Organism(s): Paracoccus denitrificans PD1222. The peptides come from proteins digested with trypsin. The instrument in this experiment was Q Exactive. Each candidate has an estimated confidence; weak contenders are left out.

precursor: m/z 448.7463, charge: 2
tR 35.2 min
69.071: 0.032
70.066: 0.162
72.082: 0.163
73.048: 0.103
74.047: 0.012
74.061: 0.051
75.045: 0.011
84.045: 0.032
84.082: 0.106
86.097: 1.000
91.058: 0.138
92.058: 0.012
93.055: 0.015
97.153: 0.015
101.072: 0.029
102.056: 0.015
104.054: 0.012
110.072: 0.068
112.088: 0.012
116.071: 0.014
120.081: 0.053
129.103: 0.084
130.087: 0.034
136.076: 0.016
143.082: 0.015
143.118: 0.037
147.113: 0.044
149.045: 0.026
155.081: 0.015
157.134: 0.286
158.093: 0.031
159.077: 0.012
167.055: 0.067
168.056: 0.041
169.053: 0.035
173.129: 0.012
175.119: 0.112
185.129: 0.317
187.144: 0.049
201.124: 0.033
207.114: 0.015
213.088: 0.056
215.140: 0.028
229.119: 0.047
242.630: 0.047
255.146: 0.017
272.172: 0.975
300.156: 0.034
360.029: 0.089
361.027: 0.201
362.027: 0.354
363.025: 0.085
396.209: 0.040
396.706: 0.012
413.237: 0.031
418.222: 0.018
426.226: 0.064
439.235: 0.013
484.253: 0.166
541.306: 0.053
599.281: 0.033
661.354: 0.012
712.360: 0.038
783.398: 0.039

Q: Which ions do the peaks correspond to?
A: 86.097 (L/I immonium) | 272.172 (y2+) | 185.129 (b2+) | 157.134 (a2+) | 484.253 (y4+) | 70.066 (P immonium) | 175.119 (y1+) | 213.088 (internal DP) | 242.630 (y4++) | 229.119 (internal LD) | 783.398 (y7+) | 712.360 (y6+) | 300.156 (internal ALD) | 599.281 (y5+) | 201.124 (internal LD-CO) | 413.237 (b4+) | 158.093 (y1-NH3+) | 255.146 (y2-NH3+) | 112.088 (R-NH3 immonium)

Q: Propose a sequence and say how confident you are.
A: IALDPDPR - almost certain

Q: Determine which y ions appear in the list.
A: y1, y2, y4, y5, y6 and y7.

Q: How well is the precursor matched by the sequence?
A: The calculated m/z comes out at 448.7454, for an error of +1.9 ppm.

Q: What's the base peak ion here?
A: For m/z 86.097, the assignment is L/I immonium: the immonium ion of leucine or isoleucine.

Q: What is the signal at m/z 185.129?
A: m/z 185.129 is b2+: the first 2 residues (IA), charge 1+.